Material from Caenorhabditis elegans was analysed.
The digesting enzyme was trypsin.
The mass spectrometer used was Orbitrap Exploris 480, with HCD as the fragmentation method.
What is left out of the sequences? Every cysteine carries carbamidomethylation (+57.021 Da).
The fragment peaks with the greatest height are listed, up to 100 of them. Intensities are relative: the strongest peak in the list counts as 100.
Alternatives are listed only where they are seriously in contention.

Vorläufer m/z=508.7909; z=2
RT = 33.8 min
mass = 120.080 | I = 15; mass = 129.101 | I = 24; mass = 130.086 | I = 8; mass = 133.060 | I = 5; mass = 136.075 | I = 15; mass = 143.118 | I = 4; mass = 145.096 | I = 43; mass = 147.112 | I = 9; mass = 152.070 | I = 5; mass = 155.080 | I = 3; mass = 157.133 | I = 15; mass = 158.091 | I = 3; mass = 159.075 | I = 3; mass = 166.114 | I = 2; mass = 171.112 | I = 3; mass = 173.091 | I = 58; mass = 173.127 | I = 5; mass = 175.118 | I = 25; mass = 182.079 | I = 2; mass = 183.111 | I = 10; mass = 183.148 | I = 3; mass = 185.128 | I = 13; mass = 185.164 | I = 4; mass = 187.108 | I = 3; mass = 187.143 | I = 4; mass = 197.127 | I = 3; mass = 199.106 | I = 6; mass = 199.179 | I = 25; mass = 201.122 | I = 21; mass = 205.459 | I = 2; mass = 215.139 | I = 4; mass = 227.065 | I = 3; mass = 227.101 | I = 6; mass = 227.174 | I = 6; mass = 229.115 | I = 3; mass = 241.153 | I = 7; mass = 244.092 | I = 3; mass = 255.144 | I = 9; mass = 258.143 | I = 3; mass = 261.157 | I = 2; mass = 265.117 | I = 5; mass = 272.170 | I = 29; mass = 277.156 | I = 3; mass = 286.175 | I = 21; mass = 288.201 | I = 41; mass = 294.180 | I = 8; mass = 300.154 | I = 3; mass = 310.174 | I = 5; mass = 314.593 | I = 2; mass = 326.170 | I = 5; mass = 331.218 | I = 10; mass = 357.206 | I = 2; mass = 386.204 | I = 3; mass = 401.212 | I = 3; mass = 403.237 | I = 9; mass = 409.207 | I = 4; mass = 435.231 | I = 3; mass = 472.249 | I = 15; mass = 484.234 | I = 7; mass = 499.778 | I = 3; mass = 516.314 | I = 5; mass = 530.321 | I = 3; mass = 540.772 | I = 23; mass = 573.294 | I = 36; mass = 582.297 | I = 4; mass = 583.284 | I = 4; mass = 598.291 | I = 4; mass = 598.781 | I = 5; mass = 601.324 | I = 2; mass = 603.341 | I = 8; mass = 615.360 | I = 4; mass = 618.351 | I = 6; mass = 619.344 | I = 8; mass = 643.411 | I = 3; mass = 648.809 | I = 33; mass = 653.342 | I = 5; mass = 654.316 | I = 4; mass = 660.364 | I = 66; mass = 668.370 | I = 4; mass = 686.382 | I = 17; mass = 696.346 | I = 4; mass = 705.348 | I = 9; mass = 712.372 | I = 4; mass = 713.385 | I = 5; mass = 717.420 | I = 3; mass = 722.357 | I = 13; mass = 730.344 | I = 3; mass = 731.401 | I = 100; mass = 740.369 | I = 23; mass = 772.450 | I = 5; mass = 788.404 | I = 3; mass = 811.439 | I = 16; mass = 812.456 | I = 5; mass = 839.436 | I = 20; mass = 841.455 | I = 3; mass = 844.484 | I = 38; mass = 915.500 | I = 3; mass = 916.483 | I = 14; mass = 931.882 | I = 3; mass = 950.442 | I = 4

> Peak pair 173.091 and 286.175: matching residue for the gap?
That is a gap of 113.084, so it matches leucine or isoleucine (L/I) (residue mass 113.084).

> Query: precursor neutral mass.
Take the m/z, subtract 1.00728, multiply what remains by 2, and you get 1015.567 Da.

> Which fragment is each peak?
y1 (175.118); y2 (288.201); y4 (516.314); y5 (603.341); y6 (660.364); y7 (731.401); y8 (844.484); b2 (173.091); b3 (286.175); y1-17 (158.091); y3-17 (386.204); y7-18 (713.385); b2-18 (155.080); a2 (145.096); precursor-18^2 (499.778); internal-GSI (258.143)

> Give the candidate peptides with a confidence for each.
TAIAGSIDLR
Reliability: 0.99

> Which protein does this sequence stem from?
GHMP kinase C-terminal domain-containing protein (mvk-1, A0A8S4QB65), residues 172 to 181.

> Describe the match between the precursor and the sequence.
Theoretical m/z = 508.7904, thus error = +1.0 ppm.

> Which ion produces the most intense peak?
m/z 731.401 is labelled y7, which refers to the last 7 residues (AGSIDLR), charge 1+.